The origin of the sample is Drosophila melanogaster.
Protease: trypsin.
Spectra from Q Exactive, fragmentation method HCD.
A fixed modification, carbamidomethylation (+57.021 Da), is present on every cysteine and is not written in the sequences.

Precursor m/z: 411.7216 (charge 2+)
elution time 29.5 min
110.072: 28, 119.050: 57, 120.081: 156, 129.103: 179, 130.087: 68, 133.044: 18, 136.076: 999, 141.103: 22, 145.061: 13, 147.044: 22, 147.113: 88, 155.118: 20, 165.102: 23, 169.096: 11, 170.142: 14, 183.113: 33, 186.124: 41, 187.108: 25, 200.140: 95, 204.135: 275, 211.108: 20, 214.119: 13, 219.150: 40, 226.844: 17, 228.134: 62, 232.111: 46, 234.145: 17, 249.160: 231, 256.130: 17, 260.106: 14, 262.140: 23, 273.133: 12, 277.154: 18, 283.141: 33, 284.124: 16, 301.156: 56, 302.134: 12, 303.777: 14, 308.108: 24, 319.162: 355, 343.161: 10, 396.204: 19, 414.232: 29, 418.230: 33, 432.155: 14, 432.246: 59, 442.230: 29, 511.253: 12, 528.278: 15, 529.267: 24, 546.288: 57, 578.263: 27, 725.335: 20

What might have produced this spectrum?
YINLN[Deamidated]GK [secure]

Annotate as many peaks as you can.
y1-H2O 129.103
y1-NH3 130.087
Y immonium 136.076
y1 147.113
y2-H2O 186.124
y2-NH3 187.108
int IN-CO 200.140
y2 204.135
int IN 228.134
a2 249.160
b2 277.154
y3-NH3 302.134
y3 319.162
int NLN[Deamidated] 343.161
y4 432.246
y5-NH3 529.267
y5 546.288